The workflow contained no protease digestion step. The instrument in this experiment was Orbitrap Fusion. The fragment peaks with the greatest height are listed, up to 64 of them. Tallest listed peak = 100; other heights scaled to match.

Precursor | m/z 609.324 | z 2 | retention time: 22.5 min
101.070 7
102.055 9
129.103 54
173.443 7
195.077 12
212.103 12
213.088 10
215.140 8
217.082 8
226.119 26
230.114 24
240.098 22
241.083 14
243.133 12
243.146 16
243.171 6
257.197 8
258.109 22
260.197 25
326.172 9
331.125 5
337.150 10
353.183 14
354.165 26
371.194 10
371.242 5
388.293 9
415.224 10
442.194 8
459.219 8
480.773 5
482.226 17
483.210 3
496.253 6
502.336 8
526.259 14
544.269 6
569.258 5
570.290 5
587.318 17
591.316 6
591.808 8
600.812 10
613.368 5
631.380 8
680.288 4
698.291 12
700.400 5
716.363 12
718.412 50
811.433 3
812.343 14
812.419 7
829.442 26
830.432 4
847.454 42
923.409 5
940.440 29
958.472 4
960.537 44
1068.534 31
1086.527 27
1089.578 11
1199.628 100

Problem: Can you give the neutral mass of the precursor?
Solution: 1216.633 Da, where the mass equals 2 times (m/z − 1.00728).

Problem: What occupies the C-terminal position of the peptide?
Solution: Leucine or isoleucine (L/I)

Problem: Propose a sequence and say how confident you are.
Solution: QELESENKKL, probability 99%

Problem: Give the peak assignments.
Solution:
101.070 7 a1
102.055 9 immonium E
129.103 54 unassigned
173.443 7 unassigned
195.077 12 unassigned
212.103 12 unassigned
213.088 10 unassigned
215.140 8 internal-EL-28
217.082 8 internal-ES
226.119 26 unassigned
230.114 24 a2
240.098 22 b2-18
241.083 14 b2-17
243.133 12 internal-EL
243.146 16 internal-NK
243.171 6 y2-17
257.197 8 internal-KK
258.109 22 b2
260.197 25 y2
326.172 9 unassigned
331.125 5 internal-SEN
337.150 10 unassigned
353.183 14 b3-18
354.165 26 b3-17
371.194 10 b3
371.242 5 internal-NKK
388.293 9 y3
415.224 10 y7-18^2+
442.194 8 unassigned
459.219 8 internal-SENK
480.773 5 y8^2+
482.226 17 b4-18
483.210 3 b4-17
496.253 6 unassigned
502.336 8 y4
526.259 14 unassigned
544.269 6 unassigned
569.258 5 b5-18
570.290 5 unassigned
587.318 17 unassigned
591.316 6 unassigned
591.808 8 unassigned
600.812 10 prec-17^2+
613.368 5 y5-18
631.380 8 y5
680.288 4 unassigned
698.291 12 unassigned
700.400 5 y6-18
716.363 12 unassigned
718.412 50 y6
811.433 3 unassigned
812.343 14 b7-18
812.419 7 unassigned
829.442 26 y7-18
830.432 4 y7-17
847.454 42 y7
923.409 5 unassigned
940.440 29 b8-18
958.472 4 unassigned
960.537 44 y8
1068.534 31 b9-18
1086.527 27 unassigned
1089.578 11 y9
1199.628 100 unassigned

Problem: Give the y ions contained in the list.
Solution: y2, y3, y4, y5, y6, y7, y8 and y9.

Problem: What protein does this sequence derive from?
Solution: Unconventional myosin-Va (MYO5A, Q9Y4I1), residues 1209 to 1218 (other genes whose proteins hold it: 1).